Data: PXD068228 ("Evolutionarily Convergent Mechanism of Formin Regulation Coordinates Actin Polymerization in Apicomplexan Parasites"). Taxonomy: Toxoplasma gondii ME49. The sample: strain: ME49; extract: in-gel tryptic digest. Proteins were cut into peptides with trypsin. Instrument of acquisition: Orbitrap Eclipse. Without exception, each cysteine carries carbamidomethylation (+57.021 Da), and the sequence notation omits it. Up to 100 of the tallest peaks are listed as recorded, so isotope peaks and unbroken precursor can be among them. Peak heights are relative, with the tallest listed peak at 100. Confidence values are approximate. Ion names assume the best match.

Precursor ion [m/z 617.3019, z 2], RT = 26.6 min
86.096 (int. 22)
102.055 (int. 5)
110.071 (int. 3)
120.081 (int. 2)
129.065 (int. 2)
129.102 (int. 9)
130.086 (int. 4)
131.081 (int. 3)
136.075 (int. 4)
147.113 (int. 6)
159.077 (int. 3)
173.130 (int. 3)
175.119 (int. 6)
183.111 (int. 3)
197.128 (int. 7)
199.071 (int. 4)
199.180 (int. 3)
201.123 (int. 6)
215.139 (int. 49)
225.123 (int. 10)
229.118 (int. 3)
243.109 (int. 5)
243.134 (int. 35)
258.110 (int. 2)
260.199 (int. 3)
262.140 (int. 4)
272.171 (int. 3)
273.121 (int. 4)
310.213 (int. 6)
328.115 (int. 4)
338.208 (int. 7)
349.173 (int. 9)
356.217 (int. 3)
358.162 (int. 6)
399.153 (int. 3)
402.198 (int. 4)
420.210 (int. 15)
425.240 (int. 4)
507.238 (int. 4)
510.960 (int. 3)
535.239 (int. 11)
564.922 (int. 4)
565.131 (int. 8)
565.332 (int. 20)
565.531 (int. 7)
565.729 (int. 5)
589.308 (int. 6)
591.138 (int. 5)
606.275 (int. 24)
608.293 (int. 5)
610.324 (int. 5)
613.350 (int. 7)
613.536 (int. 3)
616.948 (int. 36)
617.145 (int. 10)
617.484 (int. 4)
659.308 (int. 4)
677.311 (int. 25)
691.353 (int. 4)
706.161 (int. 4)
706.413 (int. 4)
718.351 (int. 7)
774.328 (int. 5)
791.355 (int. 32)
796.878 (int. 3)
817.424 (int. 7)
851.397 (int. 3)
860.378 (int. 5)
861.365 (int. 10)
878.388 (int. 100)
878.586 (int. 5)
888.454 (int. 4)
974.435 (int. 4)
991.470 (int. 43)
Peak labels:
| m/z | ion |
|---|---|
| 147.11 | y(1) +K |
| 262.14 | y(2) +D |
| 349.17 | y(3) +S |
| 420.21 | y(4) +A |
| 535.24 | y(5) +D |
| 606.28 | y(6) +A |
| 677.31 | y(7) +A |
| 791.36 | y(8) +N |
| 878.39 | y(9) +S |
| 991.47 | y(10) +I |
| 243.13 | b(2) +EL |
| 356.22 | b(3) +I |
| 129.10 | y(1)-H2O |
| 130.09 | y(1)-NH3 |
| 402.20 | y(4)-H2O |
| 774.33 | y(8)-NH3 |
| 860.38 | y(9)-H2O |
| 861.37 | y(9)-NH3 |
| 225.12 | b(2)-H2O |
| 338.21 | b(3)-H2O |
| 425.24 | b(4)-H2O |
| 610.32 | b(6)-H2O |
| 102.06 | a(1) |
| 215.14 | a(2) |
| 608.29 | prec-H2O^2 |
| 131.08 | int. AS-CO |
| 159.08 | int. AS |
| 173.13 | int. IS-CO |
| 183.11 | int. IS-H2O |
| 201.12 | int. IS |
| 258.11 | int. AAD |
| 273.12 | int. SNA |
| 86.10 | Imm-L/I |
Call: ELISNAADASDK
Match confidence: 99%
Other possibilities: none
Mods: none; Mass error: +0.6 ppm; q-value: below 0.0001; Organism: Toxoplasma gondii; Precursor neutral mass: 1232.589 Da